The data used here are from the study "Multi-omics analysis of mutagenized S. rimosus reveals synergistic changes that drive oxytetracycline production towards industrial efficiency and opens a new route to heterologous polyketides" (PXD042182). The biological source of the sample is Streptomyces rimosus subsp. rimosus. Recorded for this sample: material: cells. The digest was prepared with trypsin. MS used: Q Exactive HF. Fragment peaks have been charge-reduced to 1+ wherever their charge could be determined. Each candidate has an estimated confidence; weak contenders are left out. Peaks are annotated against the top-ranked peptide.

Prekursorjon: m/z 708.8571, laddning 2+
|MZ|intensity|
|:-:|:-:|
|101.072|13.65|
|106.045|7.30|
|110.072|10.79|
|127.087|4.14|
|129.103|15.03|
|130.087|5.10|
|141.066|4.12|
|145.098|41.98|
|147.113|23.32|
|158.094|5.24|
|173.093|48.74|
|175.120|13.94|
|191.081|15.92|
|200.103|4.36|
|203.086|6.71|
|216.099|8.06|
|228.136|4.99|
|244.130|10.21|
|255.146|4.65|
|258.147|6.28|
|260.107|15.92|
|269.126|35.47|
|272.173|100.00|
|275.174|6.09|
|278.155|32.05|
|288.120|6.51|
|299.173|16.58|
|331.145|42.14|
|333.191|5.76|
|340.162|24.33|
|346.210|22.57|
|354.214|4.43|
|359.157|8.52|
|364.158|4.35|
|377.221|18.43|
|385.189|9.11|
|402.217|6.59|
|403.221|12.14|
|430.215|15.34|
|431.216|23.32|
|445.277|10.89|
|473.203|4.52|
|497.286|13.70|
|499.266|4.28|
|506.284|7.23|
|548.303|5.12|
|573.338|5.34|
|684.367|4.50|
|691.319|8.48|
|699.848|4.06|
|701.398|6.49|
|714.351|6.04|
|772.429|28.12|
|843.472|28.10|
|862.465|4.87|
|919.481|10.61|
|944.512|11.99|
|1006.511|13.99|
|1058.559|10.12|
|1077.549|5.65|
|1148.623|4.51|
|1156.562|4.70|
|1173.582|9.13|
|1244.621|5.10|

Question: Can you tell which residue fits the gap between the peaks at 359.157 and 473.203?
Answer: Gap of 114.046 observed, consistent with residue mass 114.043 for asparagine (N).

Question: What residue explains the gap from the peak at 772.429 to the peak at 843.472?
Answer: A difference of 71.043 is observed; it matches alanine (A), residue mass 71.037.

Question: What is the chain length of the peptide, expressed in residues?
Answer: It contains 14 residues.

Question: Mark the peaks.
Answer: Imm-Q = 101.072 | y1-18 = 129.103 | y1-17 = 130.087 | a2 = 145.098 | y1 = 147.113 | b2 = 173.093 | b3 = 244.130 | y2-17 = 258.147 | y2 = 275.174 | internal QVA = 299.173 | y3 = 346.210 | b4 = 359.157 | y4 = 445.277 | b5 = 473.203 | y5 = 573.338 | y6-17 = 684.367 | precursor-18^2 = 699.848 | y6 = 701.398 | y7 = 772.429 | y8 = 843.472 | y9 = 944.512 | y10 = 1058.559 | y11-17 = 1156.562 | y11 = 1173.582 | y12 = 1244.621

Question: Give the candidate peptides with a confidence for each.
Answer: TAADNTAAQQVAQK
Confidence: very high

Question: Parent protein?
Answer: Ribosomal-protein-L7/L12-serine acetyltransferase (SRIMR7_33990, A0ABY3ZFF3), residues 138 to 151.

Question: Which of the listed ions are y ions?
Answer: y1, y2, y3, y4, y5, y6, y7, y8, y9, y10, y11 and y12.

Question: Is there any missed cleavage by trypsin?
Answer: Zero.

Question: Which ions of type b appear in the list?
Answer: b2, b3, b4 and b5.